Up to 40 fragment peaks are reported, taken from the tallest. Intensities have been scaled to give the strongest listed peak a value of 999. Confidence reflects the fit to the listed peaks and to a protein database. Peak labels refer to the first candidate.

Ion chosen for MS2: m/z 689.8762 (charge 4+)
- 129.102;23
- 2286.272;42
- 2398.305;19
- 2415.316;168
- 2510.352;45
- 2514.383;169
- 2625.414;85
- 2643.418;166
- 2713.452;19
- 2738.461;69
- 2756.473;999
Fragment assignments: 2286.272 = y18+, 2398.305 = y19-NH3+, 2415.316 = y19+, 2510.352 = b20+, 2514.383 = y20+, 2625.414 = y21-H2O+, 2643.418 = y21+, 2756.473 = precursor+
Best hit: (+42.01)-AEVEQKKKRTFRKFTYRGVDLD [60%]
Measured neutral mass: 2755.476 Da

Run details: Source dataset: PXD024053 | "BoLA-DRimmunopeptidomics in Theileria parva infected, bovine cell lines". The sample analysed here came from Bos taurus. Immunopeptidomics of Theileria parva-infected bovine lymphocyte cell lines with defined BoLA genotypes, to identify parasite peptides presented by BoLA-I and BoLA-DR as candidate T-cell antigens. These runs hold BoLA-DR (ILA-21) eluted peptides from individual cell lines, split into pooled odd and even HPLC fractions. The experiment did not involve protease digestion of the sample.